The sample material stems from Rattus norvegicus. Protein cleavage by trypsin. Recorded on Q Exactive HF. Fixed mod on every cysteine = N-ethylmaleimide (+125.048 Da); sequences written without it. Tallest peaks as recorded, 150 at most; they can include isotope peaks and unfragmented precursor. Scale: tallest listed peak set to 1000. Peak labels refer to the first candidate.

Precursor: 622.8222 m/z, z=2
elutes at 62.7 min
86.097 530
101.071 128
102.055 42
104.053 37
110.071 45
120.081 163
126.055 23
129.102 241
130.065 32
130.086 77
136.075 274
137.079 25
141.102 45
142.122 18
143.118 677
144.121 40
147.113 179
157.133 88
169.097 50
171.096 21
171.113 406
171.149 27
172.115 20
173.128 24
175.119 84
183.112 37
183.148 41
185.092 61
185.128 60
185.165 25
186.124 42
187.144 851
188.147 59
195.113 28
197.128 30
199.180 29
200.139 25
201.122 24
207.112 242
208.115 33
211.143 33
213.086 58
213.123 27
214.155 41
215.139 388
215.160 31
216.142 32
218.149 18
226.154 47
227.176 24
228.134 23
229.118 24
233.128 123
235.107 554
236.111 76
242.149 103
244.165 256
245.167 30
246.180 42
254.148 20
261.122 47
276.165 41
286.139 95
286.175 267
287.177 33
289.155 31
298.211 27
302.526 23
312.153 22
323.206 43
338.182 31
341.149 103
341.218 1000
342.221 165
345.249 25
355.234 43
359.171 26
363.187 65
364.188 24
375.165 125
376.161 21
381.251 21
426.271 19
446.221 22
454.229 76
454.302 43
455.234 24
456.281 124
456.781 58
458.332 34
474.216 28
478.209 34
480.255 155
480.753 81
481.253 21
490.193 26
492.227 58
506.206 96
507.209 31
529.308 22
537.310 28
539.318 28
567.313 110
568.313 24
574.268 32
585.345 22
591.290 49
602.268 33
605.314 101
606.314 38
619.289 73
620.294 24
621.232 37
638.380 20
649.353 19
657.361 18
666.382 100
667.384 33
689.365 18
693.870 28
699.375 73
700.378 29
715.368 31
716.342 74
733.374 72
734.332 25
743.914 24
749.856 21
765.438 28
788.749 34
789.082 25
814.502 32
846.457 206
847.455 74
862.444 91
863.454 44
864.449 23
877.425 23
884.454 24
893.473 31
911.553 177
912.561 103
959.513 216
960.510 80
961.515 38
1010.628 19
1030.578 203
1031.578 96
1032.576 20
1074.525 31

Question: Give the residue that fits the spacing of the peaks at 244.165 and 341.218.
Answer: For a gap of 97.053, the match is proline (P), with residue mass 97.053.

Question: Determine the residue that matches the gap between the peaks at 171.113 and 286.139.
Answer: The interval measures 115.026 and matches aspartate (D), residue mass 115.027.

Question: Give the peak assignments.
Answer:
147.11	y(1)
244.17	y(2)
341.22	y(3)
454.30	y(4)
585.35	y(5)
862.44	y(7)
480.26	y(8)++
1074.53	y(9)
171.11	b(2)
286.14	b(3)
129.10	y(1)-H2O
130.09	y(1)-NH3
226.15	y(2)-H2O
323.21	y(3)-H2O
143.12	a(2)
375.17	PYN internal
490.19	DPYN internal
506.21	PYNM internal
619.29	PYNML internal
716.34	PYNMLP internal
86.10	imm L/I
104.05	imm M
136.08	imm Y
137.08	imm Y isotope
144.12	a(2) isotope
172.12	b(2) isotope
245.17	y(2) isotope
342.22	y(3) isotope
480.75	y(8)++ isotope
481.25	y(8)++ 2nd isotope
507.21	PYNM internal isotope
620.29	PYNML internal isotope
863.45	y(7) isotope

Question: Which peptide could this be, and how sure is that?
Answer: {"GLDPYNMLPPK": "firm"}
Another precursor seems to contribute: TLAILQIESEK, 2+, precursor 622.86. Ions: b(2) 215.14, b(3) 286.18, y(3) 363.19, y(4) 492.23, y(5) 605.31, y(6) 733.37, y(7) 846.46, y(9) 1030.58